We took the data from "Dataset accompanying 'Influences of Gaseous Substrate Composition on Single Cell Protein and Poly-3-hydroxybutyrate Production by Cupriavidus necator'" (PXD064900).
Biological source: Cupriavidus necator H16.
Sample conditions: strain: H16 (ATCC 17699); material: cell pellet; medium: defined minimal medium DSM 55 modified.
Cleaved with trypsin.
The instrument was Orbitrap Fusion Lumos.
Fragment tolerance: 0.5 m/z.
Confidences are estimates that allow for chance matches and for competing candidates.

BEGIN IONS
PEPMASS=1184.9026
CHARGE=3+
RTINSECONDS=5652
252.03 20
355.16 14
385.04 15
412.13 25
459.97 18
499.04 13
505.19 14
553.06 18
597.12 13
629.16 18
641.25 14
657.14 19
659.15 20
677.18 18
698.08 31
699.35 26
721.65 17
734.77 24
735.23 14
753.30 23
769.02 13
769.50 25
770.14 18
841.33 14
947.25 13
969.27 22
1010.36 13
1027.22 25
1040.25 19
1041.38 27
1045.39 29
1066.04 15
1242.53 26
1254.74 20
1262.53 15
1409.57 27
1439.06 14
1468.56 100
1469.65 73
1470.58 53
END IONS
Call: SSSATTAAPATVPSAEPGSSDIVPETTAEAAPNGSPAR
Reliability: 0.60
Ion assignments:
385.04,y8++
412.13,y4-H2O+
659.15,b8-H2O+
677.18,b8+
698.08,y7+
734.77,y15++
769.50,y8+
969.27,y10+
1040.25,y11+
1045.39,b12+
1242.53,y13+
1254.74,y26++
1439.06,y30++
1468.56,y15+
1469.65,y15+ 13C